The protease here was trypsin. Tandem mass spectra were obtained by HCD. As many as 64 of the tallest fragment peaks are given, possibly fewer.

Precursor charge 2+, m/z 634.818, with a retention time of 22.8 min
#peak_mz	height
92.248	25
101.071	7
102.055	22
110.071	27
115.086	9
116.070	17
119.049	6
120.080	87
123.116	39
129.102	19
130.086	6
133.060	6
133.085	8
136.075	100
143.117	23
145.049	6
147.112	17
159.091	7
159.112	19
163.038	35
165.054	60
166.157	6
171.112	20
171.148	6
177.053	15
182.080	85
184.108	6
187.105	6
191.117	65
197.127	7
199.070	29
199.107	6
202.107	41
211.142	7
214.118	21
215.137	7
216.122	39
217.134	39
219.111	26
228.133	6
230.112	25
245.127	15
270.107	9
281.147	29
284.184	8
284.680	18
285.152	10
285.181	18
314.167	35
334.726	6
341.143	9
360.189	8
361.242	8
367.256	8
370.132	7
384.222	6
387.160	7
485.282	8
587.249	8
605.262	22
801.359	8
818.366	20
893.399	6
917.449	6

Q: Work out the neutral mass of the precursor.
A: 1267.621 Da. Working: subtract the proton mass 1.00728 from the m/z, then multiply by 2.

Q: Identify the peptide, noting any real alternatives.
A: AFSGGNAVNVAVY
Certainty: 99%

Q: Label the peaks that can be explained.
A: 120.08 imm(F) | 136.08 imm(Y) | 182.08 y1 | 191.12 a2 | 219.11 b2 | 281.15 y2 | 285.15 int. NAV | 384.22 int. AVNV | 587.25 b7-H2O | 605.26 b7 | 818.37 b9 | 917.45 b10